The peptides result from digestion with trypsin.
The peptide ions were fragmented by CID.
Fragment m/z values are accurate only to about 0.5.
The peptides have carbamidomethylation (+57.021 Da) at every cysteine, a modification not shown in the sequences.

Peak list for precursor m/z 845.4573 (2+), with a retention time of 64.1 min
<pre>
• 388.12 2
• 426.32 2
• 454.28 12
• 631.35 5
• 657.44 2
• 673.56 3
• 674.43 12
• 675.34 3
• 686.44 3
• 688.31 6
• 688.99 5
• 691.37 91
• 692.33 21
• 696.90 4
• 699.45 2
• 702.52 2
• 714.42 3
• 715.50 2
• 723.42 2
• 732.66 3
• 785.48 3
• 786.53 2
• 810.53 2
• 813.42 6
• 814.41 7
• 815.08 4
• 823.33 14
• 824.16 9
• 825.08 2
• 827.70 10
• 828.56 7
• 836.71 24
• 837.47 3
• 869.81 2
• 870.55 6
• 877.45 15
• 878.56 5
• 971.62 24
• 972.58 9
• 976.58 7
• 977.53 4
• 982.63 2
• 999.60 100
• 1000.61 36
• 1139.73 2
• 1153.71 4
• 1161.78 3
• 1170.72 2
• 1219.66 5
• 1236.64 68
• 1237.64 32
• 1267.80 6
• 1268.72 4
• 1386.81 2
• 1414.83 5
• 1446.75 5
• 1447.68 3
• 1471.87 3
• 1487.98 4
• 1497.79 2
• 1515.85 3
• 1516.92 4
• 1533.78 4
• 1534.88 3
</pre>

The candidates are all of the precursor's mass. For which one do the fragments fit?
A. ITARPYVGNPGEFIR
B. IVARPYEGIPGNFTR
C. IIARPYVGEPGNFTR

C

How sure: firm
Matched peaks:
691.37 y6
877.45 y8
976.58 y9
1139.73 y10
1236.64 y11
696.90 y12(2+)
454.28 b4
714.42 b6
813.42 b7
870.55 b8
999.60 b9
1153.71 b11
1267.80 b12
1414.83 b13
1515.85 b14
674.43 y6-17
1219.66 y11-17
1446.75 y13-17
982.63 b9-17
1497.79 b14-18
426.32 a4
686.44 a6
971.62 a9
1386.81 a13
836.71 p-18(2+)
675.34 y6-17+i
692.33 y6+i
878.56 y8+i
977.53 y9+i
1000.61 b9+i
1237.64 y11+i
1268.72 b12+i
1447.68 y13-17+i